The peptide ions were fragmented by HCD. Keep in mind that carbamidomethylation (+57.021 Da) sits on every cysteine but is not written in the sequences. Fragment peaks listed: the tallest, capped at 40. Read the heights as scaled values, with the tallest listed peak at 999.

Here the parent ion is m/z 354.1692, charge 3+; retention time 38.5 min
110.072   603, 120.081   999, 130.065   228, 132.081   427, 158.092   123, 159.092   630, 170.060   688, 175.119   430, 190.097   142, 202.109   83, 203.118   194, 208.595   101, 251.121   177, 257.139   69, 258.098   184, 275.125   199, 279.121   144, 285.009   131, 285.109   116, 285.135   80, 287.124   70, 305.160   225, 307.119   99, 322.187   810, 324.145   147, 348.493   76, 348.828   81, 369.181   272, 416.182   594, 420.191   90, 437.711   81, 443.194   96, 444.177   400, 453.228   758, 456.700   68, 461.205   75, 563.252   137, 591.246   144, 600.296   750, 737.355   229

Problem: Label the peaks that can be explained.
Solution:
110.072,imm(H)
120.081,imm(F)
158.092,y1-NH3
159.092,imm(W)
175.119,y1
257.139,internal HF-CO
275.125,internal HH
285.135,internal HF
305.160,y2-NH3
322.187,y2
324.145,b2
348.493,p-NH3+++
348.828,p-NH3+++ M+1
369.181,y5++
437.711,y6++
443.194,b3-H2O
453.228,y3
461.205,b3
600.296,y4
737.355,y5

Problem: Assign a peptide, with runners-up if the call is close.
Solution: WHHFMFR (99%)

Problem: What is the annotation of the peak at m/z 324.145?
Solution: The signal at m/z 324.145 is annotated b2: the first 2 residues (WH), charge 1+.